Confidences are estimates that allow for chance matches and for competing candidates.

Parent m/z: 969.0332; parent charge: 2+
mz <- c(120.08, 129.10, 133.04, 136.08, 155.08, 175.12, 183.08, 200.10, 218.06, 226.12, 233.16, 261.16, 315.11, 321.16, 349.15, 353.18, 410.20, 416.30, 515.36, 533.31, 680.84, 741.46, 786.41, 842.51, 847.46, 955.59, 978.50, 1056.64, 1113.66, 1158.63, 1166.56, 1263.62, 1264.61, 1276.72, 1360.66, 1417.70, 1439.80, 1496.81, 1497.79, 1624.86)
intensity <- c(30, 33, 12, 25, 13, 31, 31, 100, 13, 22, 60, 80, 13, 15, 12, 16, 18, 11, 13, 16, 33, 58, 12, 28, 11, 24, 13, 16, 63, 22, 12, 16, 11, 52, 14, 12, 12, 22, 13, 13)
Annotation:
- 175.12: y1 +R
- 416.30: y3 +IK
- 515.36: y4 +V
- 741.46: y6 +PE
- 842.51: y7 +T
- 955.59: y8 +L
- 1056.64: y9 +T
- 1113.66: y10 +G
- 1276.72: y11 +Y
- 1496.81: y13 +GY
- 1624.86: y15 +GA
- 200.10: b2 +AQ
- 183.08: b2-NH3
- 353.18: b4-NH3
- 349.15: internal GAGY
- 136.08: Imm-Y
Peptide call: AQIGAGYYGTLTPEVIKR (99%)
Share of listed intensity explained: 50%; Cleavages seen: 12 of 17; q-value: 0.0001; Protein match: Glycine cleavage system P protein (NCU02475, Q7SG89); Residues: 170-187; Protein's organism: Neurospora crassa; Residues the ladder does not order: A1-Q2, G4-A5, G6-Y7, P13-E14, I16-K17

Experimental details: The origin of the sample is Neurospora crassa. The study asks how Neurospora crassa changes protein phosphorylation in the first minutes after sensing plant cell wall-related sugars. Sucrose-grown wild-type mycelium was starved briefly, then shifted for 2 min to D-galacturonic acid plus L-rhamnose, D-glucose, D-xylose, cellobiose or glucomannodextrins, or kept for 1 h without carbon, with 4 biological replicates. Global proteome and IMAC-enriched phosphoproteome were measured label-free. Conditions of this sample: strain: FGSC 2489; genotype: wild type; medium: Vogel's salts, pre-grown on 2% sucrose; treatment: glucomannodextrins; dose: 2 mM; time: 2 minute. Proteins were proteolysed with trypsin. The instrument in this experiment was Q Exactive.